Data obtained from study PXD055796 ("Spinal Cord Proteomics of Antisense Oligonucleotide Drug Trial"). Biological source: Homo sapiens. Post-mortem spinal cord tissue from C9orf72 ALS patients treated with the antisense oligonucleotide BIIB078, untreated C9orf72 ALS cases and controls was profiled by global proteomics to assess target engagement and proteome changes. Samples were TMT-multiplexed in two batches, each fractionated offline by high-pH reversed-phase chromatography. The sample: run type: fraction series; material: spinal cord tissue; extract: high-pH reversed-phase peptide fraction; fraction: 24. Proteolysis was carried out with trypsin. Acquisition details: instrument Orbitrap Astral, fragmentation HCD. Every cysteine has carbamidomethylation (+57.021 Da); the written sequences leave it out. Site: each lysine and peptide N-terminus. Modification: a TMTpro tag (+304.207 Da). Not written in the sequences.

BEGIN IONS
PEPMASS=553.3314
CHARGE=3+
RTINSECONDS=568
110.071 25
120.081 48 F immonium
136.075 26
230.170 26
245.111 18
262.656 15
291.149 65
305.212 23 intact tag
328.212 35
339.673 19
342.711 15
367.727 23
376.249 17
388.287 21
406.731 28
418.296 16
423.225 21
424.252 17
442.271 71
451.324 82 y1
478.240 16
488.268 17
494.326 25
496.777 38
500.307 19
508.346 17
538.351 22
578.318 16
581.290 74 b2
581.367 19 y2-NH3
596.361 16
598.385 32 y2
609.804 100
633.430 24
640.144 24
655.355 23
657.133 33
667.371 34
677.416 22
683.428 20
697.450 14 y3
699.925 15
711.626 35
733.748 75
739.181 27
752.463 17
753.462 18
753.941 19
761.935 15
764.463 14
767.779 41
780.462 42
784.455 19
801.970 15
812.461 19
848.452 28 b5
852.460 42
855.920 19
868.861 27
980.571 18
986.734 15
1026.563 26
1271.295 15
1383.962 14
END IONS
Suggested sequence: EM(ox)PAVLVFK (99%)
PTMs: oxidation on M2; Molecular formula: C65[13C]14H130N12[15N]4O19S; Monoisotopic mass: 1656.9770 Da; Precursor error: -2.8 ppm; Explained intensity: 18%; Organism: Homo sapiens; Neutral mass: 1656.972 Da